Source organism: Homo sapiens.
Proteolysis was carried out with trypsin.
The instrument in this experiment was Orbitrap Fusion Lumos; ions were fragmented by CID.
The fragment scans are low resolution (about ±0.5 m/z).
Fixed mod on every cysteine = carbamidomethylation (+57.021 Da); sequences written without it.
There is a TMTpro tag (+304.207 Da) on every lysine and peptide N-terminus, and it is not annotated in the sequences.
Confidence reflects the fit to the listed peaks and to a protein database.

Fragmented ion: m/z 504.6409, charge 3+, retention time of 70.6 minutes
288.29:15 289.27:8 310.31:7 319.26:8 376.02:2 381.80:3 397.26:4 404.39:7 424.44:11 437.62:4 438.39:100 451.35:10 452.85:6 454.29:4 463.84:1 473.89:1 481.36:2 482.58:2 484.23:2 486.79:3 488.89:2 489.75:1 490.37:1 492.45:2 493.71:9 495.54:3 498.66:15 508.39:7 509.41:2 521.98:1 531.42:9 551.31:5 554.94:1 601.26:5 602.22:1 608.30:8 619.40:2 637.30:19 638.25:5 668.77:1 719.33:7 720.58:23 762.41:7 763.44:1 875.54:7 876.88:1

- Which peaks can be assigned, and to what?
  y1 +K (451.35), y2 +G (508.39), y3 +E (637.30), y3^2 (319.26), y4^2 +I (376.02), y6^2 +PG (452.85), b2 +VF (551.31), b3 +G (608.30), b5 +PG (762.41), b5^2 (381.80), b6 +I (875.54), b6^2 (438.39), b8^2 +EG (531.42), b7-H2O^2 (493.71), precursor-H2O^3 (498.66), y2 iso1 (509.41), y3 iso1 (638.25), b5 iso1 (763.44)

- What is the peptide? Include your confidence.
  VFGPGIEGK
Probability: 99%
Runners-up: none close

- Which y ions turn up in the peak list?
  y1, y2, y3, y4 and y6.